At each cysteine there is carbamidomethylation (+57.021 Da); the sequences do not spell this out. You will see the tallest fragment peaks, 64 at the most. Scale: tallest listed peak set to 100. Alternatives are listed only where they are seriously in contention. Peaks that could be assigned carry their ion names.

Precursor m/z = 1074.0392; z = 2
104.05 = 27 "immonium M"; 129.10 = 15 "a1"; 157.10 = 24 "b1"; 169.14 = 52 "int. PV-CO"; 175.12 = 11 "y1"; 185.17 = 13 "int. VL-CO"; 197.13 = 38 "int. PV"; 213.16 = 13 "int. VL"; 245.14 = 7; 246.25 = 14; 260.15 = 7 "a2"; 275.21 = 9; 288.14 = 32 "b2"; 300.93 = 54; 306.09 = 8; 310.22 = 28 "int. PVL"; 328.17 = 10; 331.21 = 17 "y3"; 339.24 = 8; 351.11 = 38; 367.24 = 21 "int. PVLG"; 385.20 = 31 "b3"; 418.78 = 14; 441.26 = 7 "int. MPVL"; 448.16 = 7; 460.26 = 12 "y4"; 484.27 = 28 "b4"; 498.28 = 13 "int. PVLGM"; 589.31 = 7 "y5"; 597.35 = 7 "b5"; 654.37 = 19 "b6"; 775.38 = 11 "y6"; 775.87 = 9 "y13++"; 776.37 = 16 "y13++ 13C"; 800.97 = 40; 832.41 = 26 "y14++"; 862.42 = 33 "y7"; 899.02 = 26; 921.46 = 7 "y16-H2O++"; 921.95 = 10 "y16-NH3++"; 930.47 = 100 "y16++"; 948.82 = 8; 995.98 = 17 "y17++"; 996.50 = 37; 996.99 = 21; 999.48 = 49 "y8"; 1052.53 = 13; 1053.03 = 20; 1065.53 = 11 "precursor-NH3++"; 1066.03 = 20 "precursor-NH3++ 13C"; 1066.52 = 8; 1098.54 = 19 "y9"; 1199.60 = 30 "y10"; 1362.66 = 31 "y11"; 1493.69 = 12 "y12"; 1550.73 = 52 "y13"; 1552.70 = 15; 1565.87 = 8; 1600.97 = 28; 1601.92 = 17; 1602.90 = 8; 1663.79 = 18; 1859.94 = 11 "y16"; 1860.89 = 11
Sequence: [+43.0058]-LMPVLGMYTVHSWEEGVR, 90%
PTMs: carbamylation on the N-terminus
Formula: C96H147N25O27S2
Mass error: +13.9 ppm
Cleavages seen: 16 of 17
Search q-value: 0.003
Protein: Acetaldehyde dehydrogenase (BTBSAS_20015, A0A1D2LUF8)
Location: 340-357
Taxon: Brochothrix thermosphacta
Observed mass: 2146.064 Da

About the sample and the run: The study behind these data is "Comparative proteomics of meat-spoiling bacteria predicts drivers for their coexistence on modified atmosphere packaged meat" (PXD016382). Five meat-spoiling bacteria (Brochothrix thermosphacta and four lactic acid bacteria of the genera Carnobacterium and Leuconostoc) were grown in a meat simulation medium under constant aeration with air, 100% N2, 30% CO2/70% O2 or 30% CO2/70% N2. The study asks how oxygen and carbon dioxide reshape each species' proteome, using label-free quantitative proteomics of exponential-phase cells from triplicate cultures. Sample conditions: material: bacterial cells; medium: meat simulation medium; time: exponential growth phase. The digestion used trypsin. Precursors were fragmented using HCD; instrument: Q Exactive HF-X.